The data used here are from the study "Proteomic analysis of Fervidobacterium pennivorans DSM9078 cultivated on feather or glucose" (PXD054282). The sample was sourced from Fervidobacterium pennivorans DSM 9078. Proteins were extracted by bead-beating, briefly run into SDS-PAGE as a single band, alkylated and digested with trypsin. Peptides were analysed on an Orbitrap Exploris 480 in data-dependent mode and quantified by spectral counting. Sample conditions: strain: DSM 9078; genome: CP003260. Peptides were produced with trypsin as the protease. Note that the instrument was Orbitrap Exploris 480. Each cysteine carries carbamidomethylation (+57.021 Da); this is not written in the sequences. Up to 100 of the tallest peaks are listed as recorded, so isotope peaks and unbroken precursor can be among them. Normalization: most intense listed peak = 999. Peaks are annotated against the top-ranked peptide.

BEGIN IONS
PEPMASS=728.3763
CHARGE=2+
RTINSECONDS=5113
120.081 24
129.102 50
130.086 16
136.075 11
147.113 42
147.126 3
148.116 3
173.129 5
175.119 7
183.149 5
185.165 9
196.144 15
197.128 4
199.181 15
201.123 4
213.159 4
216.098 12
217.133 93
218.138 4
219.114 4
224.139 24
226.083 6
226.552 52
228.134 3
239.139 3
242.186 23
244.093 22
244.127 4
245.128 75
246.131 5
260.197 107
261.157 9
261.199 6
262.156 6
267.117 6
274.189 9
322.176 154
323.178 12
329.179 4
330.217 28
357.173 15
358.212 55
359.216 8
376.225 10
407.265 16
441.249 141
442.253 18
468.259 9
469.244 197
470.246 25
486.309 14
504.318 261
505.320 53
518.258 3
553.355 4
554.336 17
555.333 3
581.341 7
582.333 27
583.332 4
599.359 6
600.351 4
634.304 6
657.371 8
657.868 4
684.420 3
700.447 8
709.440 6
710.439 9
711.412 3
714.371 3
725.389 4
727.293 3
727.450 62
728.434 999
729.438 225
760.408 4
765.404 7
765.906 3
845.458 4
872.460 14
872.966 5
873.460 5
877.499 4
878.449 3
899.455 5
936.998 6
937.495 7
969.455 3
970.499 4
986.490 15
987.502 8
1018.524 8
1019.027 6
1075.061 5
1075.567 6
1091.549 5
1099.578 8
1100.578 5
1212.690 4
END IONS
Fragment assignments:
| m/z | ion |
|---|---|
| 147.11 | y1 +K |
| 725.39 | y6 |
| 872.46 | y7 +F |
| 986.49 | y8 +N |
| 1099.58 | y9 +L |
| 244.09 | b2 +NE |
| 357.17 | b3 +L |
| 129.10 | y1-H2O |
| 130.09 | y1-NH3 |
| 969.46 | y8-NH3 |
| 226.08 | b2-H2O |
| 216.10 | a2 |
| 329.18 | a3 |
| 120.08 | imm F |
| 136.08 | imm Y |
| 148.12 | y1 M+1 |
| 873.46 | y7 M+1 |
| 987.50 | y8 M+1 |
| 1100.58 | y9 M+1 |
Proposed peptides:
1. NELLNFYNTLSK (prob. 90%)
PTMs: none
Mass error: -1.7 ppm
Intensity explained: 8%
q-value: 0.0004
Protein match: CRISPR system Cms protein Csm5 (Ferpe_1550, H9UDM4)
Organism: Fervidobacterium pennivorans
Measured neutral mass: 1454.738 Da
Order not fixed by the main ion series: N1-E2, Y7-S11